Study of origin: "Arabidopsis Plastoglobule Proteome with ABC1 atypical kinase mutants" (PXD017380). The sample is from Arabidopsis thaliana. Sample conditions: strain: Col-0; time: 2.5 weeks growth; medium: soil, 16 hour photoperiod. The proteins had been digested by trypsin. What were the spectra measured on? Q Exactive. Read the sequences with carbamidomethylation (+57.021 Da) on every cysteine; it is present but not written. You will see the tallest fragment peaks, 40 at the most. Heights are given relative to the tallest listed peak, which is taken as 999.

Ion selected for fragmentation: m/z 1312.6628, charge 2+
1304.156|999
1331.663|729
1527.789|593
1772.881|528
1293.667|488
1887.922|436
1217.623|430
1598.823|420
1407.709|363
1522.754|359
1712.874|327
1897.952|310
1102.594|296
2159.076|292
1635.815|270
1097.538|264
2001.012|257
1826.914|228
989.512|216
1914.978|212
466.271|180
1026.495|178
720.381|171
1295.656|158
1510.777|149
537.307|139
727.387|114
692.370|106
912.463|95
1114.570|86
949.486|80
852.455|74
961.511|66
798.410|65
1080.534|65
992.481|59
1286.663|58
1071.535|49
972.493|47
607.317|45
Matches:
* GPLENLLDHLDNPVANNAW(kyn)AFATK: 90%
PTMs: oxidation to kynurenine on W19
Formula: C117H178N32O37
Theoretical neutral mass: 2623.3031 Da
Error: +3.0 ppm
Explained intensity: 93%
Bond coverage: 15 of 23
Protein: Chlorophyll a-b binding protein 3, chloroplastic (LHCB3, Q9S7M0)
Position in protein: 237-260
Organism: Arabidopsis thaliana
Order not fixed by the main ion series: G1-E4, N5-L6, P13-V14, F21-K24
Peak assignments:
466.271 → y4
537.307 → y5
727.387 → y6
798.410 → y7
912.463 → y8
1026.495 → y9
1097.538 → y10
1293.667 → y12
1407.709 → y13
1522.754 → y14
1635.815 → y15
1772.881 → y16
1887.922 → y17
2001.012 → y18
1114.570 → y20++
852.455 → b8
989.512 → b9
1102.594 → b10
1217.623 → b11
1331.663 → b12
1527.789 → b14
1598.823 → b15
1712.874 → b16
1826.914 → b17
1897.952 → b18
949.486 → b18++
2159.076 → b20
1080.534 → y10-NH3
992.481 → y18-NH3++
607.317 → b6-NH3
972.493 → b9-NH3
1510.777 → b14-NH3
1071.535 → b20-NH3++
961.511 → a9
1304.156 → parent-NH3++